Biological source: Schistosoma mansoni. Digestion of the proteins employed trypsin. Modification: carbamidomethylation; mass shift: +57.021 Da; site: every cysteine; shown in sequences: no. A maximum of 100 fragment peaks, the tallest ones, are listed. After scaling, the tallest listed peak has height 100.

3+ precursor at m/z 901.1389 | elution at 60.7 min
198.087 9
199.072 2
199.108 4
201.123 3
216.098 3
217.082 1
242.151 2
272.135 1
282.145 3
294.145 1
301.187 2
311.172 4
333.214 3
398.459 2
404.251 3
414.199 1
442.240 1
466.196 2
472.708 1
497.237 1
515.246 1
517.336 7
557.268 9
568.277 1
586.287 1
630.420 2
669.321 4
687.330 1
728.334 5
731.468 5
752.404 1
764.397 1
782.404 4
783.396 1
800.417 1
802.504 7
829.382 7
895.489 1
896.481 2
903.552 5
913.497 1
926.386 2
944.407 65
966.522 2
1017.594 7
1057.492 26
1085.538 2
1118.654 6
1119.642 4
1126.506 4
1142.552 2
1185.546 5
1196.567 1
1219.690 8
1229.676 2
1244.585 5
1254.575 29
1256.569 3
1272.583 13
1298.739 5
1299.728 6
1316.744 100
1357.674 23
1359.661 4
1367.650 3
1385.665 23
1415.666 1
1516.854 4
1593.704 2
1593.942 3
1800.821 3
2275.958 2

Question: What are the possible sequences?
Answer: DRLGDGNTDIQSLPTTNTATILASVK
Probability: 0.99

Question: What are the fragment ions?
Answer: {"y13": 1316.744, "b9": 944.407, "b12-H2O": 1254.575, "b10": 1057.492, "a13": 1357.674, "b13": 1385.665, "b12": 1272.583, "internal-NT-H2O": 198.087, "b5": 557.268, "y12": 1219.690, "y10": 1017.594, "b8": 829.382, "y5": 517.336, "y8": 802.504, "y13-NH3": 1299.728, "b11": 1185.546, "y13-H2O": 1298.739, "b7": 728.334, "a12": 1244.585, "y7": 731.468, "y9": 903.552, "internal-PT": 199.108, "y15": 1516.854, "y4": 404.251, "internal-NT": 216.098, "b13-H2O": 1367.650, "y3": 333.214, "internal-SL": 201.123, "y6": 630.420, "internal-IQ": 242.151, "internal-TD-H2O": 199.072, "internal-PTTN": 414.199, "b9++": 472.708, "internal-PTTNTA": 586.287, "b2": 272.135, "b4": 442.240, "internal-TD": 217.082, "internal-PTTNT": 515.246}